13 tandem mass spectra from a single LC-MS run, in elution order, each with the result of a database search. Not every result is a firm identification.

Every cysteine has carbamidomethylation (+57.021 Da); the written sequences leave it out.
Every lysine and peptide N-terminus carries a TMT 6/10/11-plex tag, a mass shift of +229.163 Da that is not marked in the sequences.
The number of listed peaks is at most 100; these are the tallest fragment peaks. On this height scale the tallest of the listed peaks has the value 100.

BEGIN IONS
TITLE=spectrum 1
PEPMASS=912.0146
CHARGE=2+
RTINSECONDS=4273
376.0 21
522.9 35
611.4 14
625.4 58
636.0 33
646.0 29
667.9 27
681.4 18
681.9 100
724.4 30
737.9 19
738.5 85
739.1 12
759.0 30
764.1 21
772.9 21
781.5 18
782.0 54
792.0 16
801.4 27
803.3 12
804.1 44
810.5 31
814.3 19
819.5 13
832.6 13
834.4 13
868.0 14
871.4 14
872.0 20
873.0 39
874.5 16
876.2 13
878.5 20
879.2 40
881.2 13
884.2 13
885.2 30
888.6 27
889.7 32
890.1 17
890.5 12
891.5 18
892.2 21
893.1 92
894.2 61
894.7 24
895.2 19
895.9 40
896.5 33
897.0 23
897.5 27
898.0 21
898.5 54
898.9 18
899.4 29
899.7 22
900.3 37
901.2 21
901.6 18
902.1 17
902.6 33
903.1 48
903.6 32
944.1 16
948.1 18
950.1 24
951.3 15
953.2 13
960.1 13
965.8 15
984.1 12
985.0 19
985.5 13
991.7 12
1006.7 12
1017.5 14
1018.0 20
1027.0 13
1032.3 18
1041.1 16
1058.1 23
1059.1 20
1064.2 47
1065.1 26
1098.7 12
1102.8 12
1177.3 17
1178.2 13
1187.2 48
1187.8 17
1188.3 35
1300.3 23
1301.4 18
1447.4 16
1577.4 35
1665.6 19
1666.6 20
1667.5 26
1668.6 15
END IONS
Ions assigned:
376.0	y1 +K
522.9	y2 +F
636.0	y3 +I
764.1	y4 +Q
950.1	y5 +W
1064.2	y6 +N
1177.3	y7 +I
646.0	b4
759.0	b5 +I
873.0	b6 +N
1187.2	b8 +WQ
1300.3	b9 +I
1447.4	b10 +F
1041.1	b7-H2O
903.1	prec-H2O++
951.3	y5 M+1
1065.1	y6 M+1
1178.2	y7 M+1
1301.4	b9 M+1
Top candidate: SSNQINWQIFK
Confidence: 0.40
Alternative assignments: none

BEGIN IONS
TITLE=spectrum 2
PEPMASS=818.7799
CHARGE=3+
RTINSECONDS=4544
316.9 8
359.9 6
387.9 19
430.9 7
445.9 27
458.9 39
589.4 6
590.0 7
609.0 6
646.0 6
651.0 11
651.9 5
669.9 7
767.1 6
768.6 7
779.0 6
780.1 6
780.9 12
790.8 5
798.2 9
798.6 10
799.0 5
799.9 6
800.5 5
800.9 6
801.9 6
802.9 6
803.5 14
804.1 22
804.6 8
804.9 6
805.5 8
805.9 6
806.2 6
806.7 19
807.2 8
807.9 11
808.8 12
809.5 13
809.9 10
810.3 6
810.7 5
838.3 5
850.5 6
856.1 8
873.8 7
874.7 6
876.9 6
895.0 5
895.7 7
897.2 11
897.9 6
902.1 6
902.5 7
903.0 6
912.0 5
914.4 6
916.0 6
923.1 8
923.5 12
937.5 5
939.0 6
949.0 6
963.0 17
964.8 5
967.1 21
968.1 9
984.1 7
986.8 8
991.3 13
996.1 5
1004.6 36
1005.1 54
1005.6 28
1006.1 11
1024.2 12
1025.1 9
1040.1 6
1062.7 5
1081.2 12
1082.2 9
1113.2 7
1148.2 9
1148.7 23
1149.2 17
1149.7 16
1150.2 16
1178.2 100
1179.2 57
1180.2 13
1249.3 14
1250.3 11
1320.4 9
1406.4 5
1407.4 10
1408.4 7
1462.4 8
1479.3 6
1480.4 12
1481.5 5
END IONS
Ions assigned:
923.5	y13++
1005.1	y14++ +Y
1062.7	y15++ +D
609.0	b8++
902.5	b13++
1040.1	b15++ +FQ
967.1	b14-H2O++
Top candidate: TDYPWRPALTPFEFQK
Confidence: 0.30
Alternative assignments: none

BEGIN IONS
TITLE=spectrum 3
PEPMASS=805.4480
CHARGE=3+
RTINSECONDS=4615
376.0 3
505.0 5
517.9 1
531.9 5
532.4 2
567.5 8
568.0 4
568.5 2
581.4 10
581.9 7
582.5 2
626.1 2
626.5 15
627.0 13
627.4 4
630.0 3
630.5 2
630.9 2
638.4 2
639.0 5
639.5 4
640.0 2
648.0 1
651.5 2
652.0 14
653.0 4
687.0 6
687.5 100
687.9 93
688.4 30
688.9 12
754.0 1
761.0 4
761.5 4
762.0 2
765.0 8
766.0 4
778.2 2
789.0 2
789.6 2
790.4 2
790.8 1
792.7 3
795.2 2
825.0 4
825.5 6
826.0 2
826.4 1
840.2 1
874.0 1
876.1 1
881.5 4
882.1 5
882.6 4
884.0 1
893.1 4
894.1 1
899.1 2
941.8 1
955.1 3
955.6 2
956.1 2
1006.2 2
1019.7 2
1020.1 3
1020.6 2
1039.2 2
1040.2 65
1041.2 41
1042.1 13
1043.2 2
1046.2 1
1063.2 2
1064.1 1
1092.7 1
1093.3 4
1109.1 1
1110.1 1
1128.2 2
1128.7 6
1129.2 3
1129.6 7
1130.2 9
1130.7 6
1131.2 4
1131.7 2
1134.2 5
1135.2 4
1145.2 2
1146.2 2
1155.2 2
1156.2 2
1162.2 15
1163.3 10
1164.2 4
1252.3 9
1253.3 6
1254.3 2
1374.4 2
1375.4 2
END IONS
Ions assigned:
376.0	y1 +K
505.0	y2 +E
652.0	y3 +F
765.0	y4 +L
893.1	y5 +Q
1040.2	y6 +F
1155.2	y7 +N[Deamidated]
1252.3	y8 +P
626.5	y8++
531.9	b8++
1162.2	b9 +V
581.4	b9++
687.5	b11++ +PN[Deamidated]
653.0	y3 M+1
766.0	y4 M+1
894.1	y5 M+1
1041.2	y6 M+1
1163.3	b9 M+1
1253.3	y8 M+1
Top candidate: YVRPGGGFVPN[Deamidated]FQLFEK
Confidence: 0.95
Alternative assignments: none

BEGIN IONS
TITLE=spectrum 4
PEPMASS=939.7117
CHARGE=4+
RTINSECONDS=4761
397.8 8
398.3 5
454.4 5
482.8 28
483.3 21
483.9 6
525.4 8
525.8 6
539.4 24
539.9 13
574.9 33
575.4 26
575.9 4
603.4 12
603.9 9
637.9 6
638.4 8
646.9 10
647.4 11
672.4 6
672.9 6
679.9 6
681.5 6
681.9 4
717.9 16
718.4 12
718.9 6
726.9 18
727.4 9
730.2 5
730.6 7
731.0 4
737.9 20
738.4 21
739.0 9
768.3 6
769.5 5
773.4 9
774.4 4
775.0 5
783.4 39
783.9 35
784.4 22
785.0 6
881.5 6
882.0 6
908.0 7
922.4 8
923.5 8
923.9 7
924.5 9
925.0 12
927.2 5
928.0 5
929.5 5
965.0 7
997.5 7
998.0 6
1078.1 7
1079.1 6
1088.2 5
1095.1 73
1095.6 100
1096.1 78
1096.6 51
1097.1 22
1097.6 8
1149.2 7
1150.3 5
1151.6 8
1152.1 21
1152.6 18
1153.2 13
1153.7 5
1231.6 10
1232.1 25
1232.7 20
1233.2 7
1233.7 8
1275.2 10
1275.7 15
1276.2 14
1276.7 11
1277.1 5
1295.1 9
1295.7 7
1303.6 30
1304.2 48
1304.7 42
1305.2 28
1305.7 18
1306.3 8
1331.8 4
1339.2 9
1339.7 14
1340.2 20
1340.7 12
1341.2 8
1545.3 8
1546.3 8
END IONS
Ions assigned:
773.4	y12++
923.9	y15++ +STL
997.5	y16++ +F
1095.6	y18++ +PV
1152.1	y19++ +L
1232.1	y20++ +C
1304.2	y22++ +GS
1339.7	y23++ +A
483.3	b7++
539.9	b8++ +L
575.4	b9++ +A
603.9	b10++ +G
647.4	b11++ +S
727.4	b12++ +C
783.9	b13++ +L
882.0	b15++ +PV
1295.1	y22-H2O++
1275.7	y21++ or b11-H2O
Top candidate: AHNQDLGLAGSCLPVFSTLPFAYCNIHQVCH
Confidence: 0.90
Alternative assignments: none

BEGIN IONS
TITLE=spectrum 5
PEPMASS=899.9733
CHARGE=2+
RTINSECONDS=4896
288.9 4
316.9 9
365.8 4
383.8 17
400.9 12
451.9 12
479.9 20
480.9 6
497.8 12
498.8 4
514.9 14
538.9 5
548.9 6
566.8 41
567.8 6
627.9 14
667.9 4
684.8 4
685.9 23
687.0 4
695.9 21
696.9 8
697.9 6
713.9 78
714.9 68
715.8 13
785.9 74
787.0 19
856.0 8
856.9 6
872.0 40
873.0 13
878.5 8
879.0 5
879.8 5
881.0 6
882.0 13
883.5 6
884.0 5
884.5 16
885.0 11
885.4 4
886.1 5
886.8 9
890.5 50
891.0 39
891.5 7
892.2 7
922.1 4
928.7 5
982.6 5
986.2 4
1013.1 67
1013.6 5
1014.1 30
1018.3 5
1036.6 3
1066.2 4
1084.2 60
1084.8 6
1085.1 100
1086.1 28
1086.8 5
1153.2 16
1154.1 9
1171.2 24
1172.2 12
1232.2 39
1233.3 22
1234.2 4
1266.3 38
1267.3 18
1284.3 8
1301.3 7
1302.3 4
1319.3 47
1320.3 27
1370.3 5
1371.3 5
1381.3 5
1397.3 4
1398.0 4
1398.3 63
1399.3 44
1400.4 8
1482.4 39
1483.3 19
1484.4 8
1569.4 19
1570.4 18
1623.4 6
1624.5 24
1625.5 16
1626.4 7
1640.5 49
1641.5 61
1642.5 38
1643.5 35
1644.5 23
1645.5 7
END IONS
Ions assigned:
400.9	y3 +PER
514.9	y4 +N
627.9	y5 +L
785.9	y7 +AS
1085.1	y9 +WL
1232.2	y10 +F
1319.3	y11 +S
1482.4	y12 +Y
316.9	b1 +S
479.9	b2 +Y
566.8	b3 +S
713.9	b4 +F
1013.1	b6 +WL
1084.2	b7 +A
1171.2	b8 +S
1284.3	b9 +L
1398.3	b10 +N
1624.5	b12 +PE
383.8	y3-NH3
497.8	y4-NH3
881.0	y8-H2O
1301.3	y11-H2O
548.9	b3-H2O
695.9	b4-H2O
882.0	b5-H2O
1066.2	b7-H2O
1153.2	b8-H2O
1266.3	b9-H2O
1381.3	b10-NH3
288.9	a1
451.9	a2
538.9	a3
685.9	a4
872.0	a5
1370.3	a10
890.5	prec-H2O++
480.9	b2 M+1
498.8	y4-NH3 M+1
567.8	b3 M+1
696.9	b4-H2O M+1
787.0	y7 M+1
1086.1	y9 M+1
1154.1	b8-H2O M+1
1172.2	b8 M+1
1233.3	y10 M+1
1267.3	b9-H2O M+1
1320.3	y11 M+1
1399.3	b10 M+1
1483.3	y12 M+1
1625.5	b12 M+1
Top candidate: SYSFWLASLNPER
Confidence: 0.99
Alternative assignments: none

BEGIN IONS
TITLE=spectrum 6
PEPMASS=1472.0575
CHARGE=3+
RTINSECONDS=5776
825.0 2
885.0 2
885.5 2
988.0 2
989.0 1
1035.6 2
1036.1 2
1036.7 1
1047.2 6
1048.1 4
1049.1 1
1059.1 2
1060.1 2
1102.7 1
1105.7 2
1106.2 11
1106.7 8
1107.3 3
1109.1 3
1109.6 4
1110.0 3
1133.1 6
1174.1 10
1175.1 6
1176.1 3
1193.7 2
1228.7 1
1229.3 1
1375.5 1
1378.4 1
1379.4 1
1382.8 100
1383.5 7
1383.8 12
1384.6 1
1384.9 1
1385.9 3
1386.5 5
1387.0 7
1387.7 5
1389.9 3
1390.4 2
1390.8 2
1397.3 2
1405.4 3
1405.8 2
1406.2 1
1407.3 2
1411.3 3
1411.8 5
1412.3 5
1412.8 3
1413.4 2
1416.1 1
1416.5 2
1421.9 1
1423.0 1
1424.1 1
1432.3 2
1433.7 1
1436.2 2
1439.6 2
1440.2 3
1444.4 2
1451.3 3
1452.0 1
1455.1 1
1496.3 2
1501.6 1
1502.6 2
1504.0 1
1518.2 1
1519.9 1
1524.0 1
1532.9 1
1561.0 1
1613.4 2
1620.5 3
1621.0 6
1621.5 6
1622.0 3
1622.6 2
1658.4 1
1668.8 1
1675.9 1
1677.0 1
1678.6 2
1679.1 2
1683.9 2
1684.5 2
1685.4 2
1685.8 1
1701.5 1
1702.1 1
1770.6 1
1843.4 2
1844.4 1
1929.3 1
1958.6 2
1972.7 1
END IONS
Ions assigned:
885.5	y11++
1036.1	y14++ +VSD
1684.5	b25++
1387.0	y8-H2O
1106.2	b17-H2O++
Top candidate: GTCNYYAN[Deamidated]SYSFWLATVDVSDMFSKP[Oxidation]QSETLK
Confidence: 0.35
Alternative assignments: GTCNYYAN[Deamidated]SYSFWLATVDVSDM[Oxidation]FSKPQSETLK, 0.15
The fragments leave the site open.

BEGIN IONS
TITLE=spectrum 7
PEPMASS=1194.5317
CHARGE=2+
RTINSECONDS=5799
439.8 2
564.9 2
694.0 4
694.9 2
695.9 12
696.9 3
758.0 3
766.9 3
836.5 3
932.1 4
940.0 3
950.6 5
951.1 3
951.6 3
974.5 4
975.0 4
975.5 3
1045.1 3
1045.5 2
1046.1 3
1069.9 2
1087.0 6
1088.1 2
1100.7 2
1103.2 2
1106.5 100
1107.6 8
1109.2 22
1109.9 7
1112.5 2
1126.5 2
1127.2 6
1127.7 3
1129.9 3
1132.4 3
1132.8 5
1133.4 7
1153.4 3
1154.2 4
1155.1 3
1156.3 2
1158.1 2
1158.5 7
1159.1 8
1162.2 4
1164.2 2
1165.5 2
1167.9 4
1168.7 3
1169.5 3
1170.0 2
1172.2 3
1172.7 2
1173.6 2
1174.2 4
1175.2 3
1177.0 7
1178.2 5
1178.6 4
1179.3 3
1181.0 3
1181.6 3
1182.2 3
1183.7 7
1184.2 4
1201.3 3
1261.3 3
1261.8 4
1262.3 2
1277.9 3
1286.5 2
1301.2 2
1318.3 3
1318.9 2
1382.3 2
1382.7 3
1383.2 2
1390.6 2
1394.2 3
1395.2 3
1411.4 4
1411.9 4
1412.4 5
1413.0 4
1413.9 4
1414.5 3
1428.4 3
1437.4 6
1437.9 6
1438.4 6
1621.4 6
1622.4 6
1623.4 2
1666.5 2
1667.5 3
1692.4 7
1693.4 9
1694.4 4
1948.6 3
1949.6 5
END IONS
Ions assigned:
439.8	y3 +CNF
766.9	y6 +NNV
1154.2	y9 +CNI
1301.2	y10 +F
1692.4	y13 +PFM[Oxidation]
564.9	b3 +FST
695.9	b4 +M
1394.2	b9
1621.4	b11 +NI
1948.6	b14 +NNV
696.9	b4 M+1
1155.1	y9 M+1
1395.2	b9 M+1
1622.4	b11 M+1
1949.6	b14 M+1
Top candidate: FSTMPFM[Oxidation]FCNINNVCNF
Confidence: 0.25
Alternative assignments: FSTMP[Oxidation]FMFCNINNVCNF, 0.05
The fragments leave the site open.

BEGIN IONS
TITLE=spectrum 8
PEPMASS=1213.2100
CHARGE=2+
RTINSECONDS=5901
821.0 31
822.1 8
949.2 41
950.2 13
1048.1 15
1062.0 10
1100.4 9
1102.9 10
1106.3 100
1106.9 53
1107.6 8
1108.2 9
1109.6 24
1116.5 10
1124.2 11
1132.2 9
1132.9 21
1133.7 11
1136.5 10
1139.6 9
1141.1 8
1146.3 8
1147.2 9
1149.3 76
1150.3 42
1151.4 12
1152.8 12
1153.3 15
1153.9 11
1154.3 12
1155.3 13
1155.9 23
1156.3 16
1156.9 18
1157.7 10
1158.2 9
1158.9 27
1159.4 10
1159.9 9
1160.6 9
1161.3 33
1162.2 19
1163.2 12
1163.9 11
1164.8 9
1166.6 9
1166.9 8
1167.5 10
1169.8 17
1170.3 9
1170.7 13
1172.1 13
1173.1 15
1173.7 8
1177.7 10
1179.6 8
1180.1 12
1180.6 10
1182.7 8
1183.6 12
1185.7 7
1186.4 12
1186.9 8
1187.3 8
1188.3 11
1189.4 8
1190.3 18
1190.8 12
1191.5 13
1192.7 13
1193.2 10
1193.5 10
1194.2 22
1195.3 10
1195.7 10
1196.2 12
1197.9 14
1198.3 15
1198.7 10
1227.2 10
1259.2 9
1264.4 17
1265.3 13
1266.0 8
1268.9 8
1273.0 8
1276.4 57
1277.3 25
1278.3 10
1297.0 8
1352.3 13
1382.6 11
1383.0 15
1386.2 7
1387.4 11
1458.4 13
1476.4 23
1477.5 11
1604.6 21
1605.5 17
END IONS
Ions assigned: none made
Top candidate: no peptide assigned

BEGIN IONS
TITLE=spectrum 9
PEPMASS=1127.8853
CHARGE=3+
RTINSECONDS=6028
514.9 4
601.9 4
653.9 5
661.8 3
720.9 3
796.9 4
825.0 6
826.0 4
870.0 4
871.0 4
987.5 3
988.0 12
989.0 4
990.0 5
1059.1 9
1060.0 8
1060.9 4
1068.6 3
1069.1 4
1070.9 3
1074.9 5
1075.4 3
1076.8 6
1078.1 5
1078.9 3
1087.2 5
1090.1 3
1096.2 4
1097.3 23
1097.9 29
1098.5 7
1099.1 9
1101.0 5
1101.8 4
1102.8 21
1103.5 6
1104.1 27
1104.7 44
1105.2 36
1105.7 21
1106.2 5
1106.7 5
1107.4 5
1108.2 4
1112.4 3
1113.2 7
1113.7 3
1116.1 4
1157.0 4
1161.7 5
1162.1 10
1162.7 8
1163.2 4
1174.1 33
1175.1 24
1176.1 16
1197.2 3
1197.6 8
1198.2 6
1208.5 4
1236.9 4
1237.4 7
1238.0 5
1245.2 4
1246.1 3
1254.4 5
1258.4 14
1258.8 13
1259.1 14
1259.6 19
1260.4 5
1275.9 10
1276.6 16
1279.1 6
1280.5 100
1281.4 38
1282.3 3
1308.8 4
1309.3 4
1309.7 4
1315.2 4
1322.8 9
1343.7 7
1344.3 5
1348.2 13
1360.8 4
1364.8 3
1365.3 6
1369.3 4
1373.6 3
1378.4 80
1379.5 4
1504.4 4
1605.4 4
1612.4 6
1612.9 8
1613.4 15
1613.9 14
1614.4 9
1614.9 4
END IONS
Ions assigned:
1104.1	y16++
1162.1	y17++ +N[Deamidated]
825.0	b5
988.0	b6 +Y
1059.1	b7 +A
1174.1	b8 +N[Deamidated]
1245.2	b9 +A
1105.2	b17-H2O++
826.0	b5 M+1
989.0	b6 M+1
1060.0	b7 M+1
1175.1	b8 M+1
1246.1	b9 M+1
Top candidate: GTCNYYAN[Deamidated]AYSFWLATIERSEMFK
Confidence: 0.80
Alternative assignments: none

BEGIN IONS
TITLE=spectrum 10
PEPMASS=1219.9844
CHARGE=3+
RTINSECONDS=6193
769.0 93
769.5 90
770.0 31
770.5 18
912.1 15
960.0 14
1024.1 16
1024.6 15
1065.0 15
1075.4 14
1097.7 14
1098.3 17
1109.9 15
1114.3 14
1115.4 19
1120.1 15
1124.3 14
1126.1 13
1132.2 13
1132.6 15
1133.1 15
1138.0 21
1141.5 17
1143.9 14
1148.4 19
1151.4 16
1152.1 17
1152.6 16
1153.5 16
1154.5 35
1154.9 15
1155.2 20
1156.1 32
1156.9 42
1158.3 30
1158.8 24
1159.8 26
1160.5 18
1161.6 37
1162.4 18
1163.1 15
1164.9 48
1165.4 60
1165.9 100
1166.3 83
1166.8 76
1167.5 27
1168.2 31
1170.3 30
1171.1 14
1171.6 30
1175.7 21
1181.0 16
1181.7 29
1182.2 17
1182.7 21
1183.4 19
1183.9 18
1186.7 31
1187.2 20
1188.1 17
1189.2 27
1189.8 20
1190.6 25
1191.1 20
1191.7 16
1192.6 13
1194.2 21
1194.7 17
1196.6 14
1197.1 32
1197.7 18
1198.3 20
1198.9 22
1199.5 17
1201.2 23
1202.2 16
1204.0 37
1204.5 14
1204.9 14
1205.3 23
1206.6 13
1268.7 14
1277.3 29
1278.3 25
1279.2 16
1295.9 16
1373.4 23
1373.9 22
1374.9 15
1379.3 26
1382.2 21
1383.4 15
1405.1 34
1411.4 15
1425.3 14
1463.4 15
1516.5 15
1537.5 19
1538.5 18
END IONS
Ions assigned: none made
Top candidate: unknown

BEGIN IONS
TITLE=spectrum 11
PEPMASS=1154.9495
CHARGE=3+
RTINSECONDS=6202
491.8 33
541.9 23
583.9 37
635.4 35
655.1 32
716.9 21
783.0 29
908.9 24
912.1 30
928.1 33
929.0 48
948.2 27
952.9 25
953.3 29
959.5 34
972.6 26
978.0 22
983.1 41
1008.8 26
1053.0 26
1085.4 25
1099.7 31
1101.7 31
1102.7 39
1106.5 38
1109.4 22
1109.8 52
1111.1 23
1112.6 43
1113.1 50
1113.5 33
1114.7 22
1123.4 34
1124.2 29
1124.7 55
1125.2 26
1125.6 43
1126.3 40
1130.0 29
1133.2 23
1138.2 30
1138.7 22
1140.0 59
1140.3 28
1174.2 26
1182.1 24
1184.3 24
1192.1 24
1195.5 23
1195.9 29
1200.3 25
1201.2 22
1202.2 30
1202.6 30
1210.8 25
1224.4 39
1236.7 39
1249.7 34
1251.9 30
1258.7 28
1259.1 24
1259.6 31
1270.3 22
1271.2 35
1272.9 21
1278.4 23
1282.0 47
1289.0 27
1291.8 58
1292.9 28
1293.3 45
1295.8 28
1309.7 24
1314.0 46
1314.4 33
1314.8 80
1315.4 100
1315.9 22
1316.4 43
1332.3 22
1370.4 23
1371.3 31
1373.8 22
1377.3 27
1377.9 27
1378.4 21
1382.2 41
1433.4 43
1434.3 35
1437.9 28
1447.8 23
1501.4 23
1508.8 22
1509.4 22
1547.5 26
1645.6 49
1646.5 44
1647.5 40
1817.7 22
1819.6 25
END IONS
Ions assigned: none made
Top candidate: no peptide assigned

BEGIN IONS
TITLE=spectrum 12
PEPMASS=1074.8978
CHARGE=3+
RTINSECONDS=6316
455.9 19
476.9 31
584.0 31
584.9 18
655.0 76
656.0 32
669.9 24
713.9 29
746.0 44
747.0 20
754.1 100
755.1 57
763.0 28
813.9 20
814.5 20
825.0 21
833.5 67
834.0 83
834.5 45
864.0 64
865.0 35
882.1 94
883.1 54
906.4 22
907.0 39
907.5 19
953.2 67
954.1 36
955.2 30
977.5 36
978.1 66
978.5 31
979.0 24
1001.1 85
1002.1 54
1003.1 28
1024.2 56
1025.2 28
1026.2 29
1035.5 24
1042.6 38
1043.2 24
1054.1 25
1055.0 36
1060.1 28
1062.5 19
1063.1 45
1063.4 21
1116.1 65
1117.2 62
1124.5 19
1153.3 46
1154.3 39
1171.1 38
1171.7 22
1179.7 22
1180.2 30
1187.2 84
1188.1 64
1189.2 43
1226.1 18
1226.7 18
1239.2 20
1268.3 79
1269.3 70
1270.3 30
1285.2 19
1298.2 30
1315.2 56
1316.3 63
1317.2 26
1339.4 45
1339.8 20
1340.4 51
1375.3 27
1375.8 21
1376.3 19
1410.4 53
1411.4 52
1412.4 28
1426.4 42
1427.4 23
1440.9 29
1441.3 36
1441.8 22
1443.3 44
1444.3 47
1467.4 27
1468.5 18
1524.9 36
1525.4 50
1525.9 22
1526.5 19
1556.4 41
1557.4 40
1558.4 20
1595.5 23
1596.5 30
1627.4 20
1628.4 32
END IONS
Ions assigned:
763.0	y6
864.0	y7 +T
1001.1	y8 +H
1116.1	y9 +D
1187.2	y10 +A
1315.2	y11 +Q
1443.3	y12 +Q
1556.4	y13 +L
1627.4	y14 +A
814.5	y14++
907.0	y16++ +GQ
978.1	y18++ +AA
1035.5	y19++ +D
1171.1	y22++ +AAE
1440.9	y27++
455.9	b2 +IL
584.0	b3 +Q
655.0	b4 +A
754.1	b5 +V
882.1	b6 +Q
953.2	b7 +A
1024.2	b8 +A
1153.3	b9 +E
1268.3	b10 +D
1410.4	b12 +AA
1467.4	b13 +G
1595.5	b14 +Q
834.0	b15++ +A
1180.2	b21++
1339.8	b23++ +TW[Dioxidation]
1524.9	b27++
1298.2	y11-NH3
1026.2	y19-H2O++
656.0	b4 M+1
755.1	b5 M+1
865.0	y7 M+1
883.1	b6 M+1
1002.1	y8 M+1
1025.2	b8 M+1
1154.3	b9 M+1
1188.1	y10 M+1
1269.3	b10 M+1
1411.4	b12 M+1
1444.3	y12 M+1
1468.5	b13 M+1
1557.4	y13 M+1
Top candidate: ILQAVQAAEDAAGQALQQADHTW[Dioxidation]ATVVR
Confidence: 0.85
Alternative assignments: none

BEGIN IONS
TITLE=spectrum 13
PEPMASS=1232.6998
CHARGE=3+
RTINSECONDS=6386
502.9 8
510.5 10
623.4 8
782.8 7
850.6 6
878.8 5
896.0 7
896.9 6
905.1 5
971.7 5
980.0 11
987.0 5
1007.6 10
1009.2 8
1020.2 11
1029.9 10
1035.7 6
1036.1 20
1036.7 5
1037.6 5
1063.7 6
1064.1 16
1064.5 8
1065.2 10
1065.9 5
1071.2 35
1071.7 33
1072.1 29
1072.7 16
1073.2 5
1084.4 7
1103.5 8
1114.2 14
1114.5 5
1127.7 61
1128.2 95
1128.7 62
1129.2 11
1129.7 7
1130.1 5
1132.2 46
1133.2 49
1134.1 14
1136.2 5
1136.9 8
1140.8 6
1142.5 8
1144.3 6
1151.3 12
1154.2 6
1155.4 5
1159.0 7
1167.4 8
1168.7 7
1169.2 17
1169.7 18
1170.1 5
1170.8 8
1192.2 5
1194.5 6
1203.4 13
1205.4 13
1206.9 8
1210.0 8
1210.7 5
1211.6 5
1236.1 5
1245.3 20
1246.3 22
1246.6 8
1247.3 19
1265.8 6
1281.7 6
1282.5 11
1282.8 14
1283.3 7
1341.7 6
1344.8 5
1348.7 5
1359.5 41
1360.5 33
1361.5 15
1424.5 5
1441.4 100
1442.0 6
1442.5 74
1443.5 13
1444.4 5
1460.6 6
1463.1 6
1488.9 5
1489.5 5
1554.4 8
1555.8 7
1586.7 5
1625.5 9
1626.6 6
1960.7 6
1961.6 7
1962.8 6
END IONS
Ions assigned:
1132.2	y10
1245.3	y11 +L
1441.4	y13 +PV
1554.4	y14 +L
1625.5	y15 +A
1169.2	y21++
1020.2	b7
510.5	b7++
1133.2	b8 +L
1246.3	b9 +I
1359.5	b10 +L
850.6	b13++ +PEN[Deamidated]
1036.1	b16++ +QLE
1071.2	b17++ +A
1128.2	b18++ +L
1282.8	b21++ +PVL
1114.2	y10-H2O
1424.5	y13-NH3
1167.4	b19-H2O++
623.4	y11++ or b9++
1134.1	b8 M+1
1360.5	b10 M+1
1626.6	y15 M+1
Top candidate: LLHALQDLILPEN[Deamidated]QLEALPVLPSGIEFLDVR
Confidence: 0.55
Alternative assignments: LLHALQDLILPENQ[Deamidated]LEALPVLPSGIEFLDVR, 0.30
The fragments leave the site open.

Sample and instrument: Organism: Homo sapiens. Conditions of this sample: material: lens capsule; fraction: 35% acetonitrile elution step. Protease used: trypsin. Note that the data were acquired on Orbitrap Fusion with CID fragmentation. MS2 resolution: low (0.5 m/z tolerance).